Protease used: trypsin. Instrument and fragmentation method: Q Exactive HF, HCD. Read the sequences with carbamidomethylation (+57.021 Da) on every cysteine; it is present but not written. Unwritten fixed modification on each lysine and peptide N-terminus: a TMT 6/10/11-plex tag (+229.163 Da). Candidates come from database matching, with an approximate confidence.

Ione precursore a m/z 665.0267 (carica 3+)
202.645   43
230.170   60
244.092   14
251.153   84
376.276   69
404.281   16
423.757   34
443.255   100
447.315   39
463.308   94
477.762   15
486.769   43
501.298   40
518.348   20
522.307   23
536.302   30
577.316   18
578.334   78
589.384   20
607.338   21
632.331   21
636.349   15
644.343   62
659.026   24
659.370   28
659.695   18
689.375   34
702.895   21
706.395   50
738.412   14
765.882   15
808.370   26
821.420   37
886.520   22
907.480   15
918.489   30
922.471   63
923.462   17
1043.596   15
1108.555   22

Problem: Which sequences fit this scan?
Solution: RDGVLDSVTDQDSK
Confidence: 99%

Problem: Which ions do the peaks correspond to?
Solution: cleaved tag = 230.170, DQ internal = 244.092, b2++ = 251.153, y1 = 376.276, b6++ = 443.255, y2 = 463.308, b7-H2O++ = 477.762, b7++ = 486.769, b2 = 501.298, b8++ = 536.302, y3 = 578.334, b10++ = 644.343, parent-H2O+++ = 659.026, y4-NH3 = 689.375, y4 = 706.395, b12++ = 765.882, y5 = 821.420, y6 = 922.471, y8 = 1108.555

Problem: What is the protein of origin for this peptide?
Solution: Ig kappa chain C region, A allele (P01836), residues 48 to 61 (other genes whose proteins hold it: 5).